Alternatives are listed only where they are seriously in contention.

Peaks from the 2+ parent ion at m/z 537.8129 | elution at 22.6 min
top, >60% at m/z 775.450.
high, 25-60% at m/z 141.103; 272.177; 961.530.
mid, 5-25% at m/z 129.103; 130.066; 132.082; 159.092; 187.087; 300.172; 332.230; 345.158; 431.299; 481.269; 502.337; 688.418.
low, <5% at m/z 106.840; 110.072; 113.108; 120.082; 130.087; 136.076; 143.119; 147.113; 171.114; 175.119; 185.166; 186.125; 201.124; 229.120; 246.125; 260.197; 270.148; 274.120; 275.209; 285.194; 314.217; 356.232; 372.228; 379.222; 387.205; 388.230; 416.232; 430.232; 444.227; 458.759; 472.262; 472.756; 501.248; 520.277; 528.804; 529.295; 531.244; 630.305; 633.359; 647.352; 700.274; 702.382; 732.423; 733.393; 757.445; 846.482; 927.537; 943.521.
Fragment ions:
mz,ion
147.113,y1+ +K
275.209,y2+ +K
332.230,y3+ +G
431.299,y4+ +V
502.337,y5+ +A
688.418,y6+ +W
775.450,y7+ +S
388.230,y7++
961.530,y8+ +W
481.269,y8++
300.172,b2+ +IW
387.205,b3+ +S
129.103,y1-H2O+
130.087,y1-NH3+
757.445,y7-H2O+
379.222,y7-H2O++
943.521,y8-H2O+
472.262,y8-H2O++
472.756,y8-NH3++
272.177,a2+
528.804,precursor-H2O++
529.295,precursor-NH3++
143.119,internal-AV-CO
171.114,internal-AV
186.125,internal-GK
246.125,internal-WS-CO
274.120,internal-WS
285.194,internal-VGK
345.158,internal-SWA
356.232,internal-AVGK
444.227,internal-SWAV
159.092,immonium W
Leading candidate: IWSWAVGKK
Chance of being right: 0.99
PTMs: none
Elemental formula: C53H79N13O11
Monoisotopic mass: 1073.6022 Da
Precursor error: +8.4 ppm
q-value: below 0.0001
Protein: N-acetylmuramoyl-L-alanine amidase (DEACI_0841, A0A8S0W6V9)
Neutral mass: 1073.611 Da
Order not shown by the fragments: none

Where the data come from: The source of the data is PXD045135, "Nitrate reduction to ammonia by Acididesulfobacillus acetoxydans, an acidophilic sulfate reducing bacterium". Material from Acididesulfobacillus acetoxydans was analysed. Sample details: strain: DSM 29876; material: cells; medium: anoxic basal medium with glycerol and yeast extract; time: mid-exponential phase; treatment: nitrate as electron acceptor (20 mM nitrate). Protease used: trypsin. Run on Orbitrap Exploris 480, fragmented with HCD.